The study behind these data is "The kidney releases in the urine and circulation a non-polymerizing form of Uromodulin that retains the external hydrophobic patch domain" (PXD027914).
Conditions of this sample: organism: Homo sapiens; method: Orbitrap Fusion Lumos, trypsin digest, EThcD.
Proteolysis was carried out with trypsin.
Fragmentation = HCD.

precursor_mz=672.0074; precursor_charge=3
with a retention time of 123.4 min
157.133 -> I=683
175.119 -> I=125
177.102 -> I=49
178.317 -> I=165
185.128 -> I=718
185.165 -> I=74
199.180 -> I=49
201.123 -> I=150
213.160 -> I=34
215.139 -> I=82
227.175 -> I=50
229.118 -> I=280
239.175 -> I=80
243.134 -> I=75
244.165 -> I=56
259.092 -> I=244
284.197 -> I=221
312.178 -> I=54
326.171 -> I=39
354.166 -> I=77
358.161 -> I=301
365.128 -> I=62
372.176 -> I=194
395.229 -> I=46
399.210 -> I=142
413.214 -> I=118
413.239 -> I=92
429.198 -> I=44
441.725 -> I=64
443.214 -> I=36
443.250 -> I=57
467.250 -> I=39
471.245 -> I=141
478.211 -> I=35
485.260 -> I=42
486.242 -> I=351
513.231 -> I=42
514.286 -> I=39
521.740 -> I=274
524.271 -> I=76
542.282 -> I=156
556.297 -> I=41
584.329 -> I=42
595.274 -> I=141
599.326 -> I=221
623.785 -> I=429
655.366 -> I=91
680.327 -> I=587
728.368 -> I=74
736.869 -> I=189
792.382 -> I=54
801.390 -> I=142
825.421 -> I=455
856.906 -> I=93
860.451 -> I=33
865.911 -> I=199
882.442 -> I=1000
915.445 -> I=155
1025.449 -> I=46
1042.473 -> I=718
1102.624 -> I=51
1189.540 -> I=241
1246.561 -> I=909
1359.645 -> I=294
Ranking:
1. ALVEEILGFC(+57.02)GPELSSHR (prob. 99%)
Theoretical neutral mass: 2012.9990 Da; Bonds covered: 16 of 17; Observed mass: 2013.000 Da; Residues whose order the peaks leave open: A1-L2
What each peak is: y8 882.442; y11 1246.561; b2 185.128; y9 1042.473; a2 157.133; y12^2 680.327; y7 825.421; y11^2 623.785; y4 486.242; internal-VEE 358.161; y12 1359.645; internal-VE 229.118; y9^2 521.740; internal-EE 259.092; y10 1189.540; y5 599.326; b3 284.197; y15^2 865.911; internal-EEI 372.176; y13^2 736.869; b5 542.282; y16^2 915.445; internal-LS 201.123; y3 399.210; y14^2 801.390; internal-LVEE 471.245; y10^2 595.274; y1 175.119; y7^2 413.214; y15-H2O^2 856.906; b4 413.239; b6 655.366; internal-EI-CO 215.139; internal-EEI-H2O 354.166; b5-H2O 524.271; internal-EI 243.134; internal-LV-CO 185.165; y6 728.368; y8^2 441.725; internal-GFC(+57.02) 365.128; y2 312.178; y14-H2O^2 792.382; internal-IL 227.175; internal-IL-CO 199.180; y9-NH3 1025.449; b4-H2O 395.229; y9-NH3^2 513.231; internal-EEIL 485.260; a5 514.286; internal-LGFC(+57.02) 478.211; internal-LV 213.160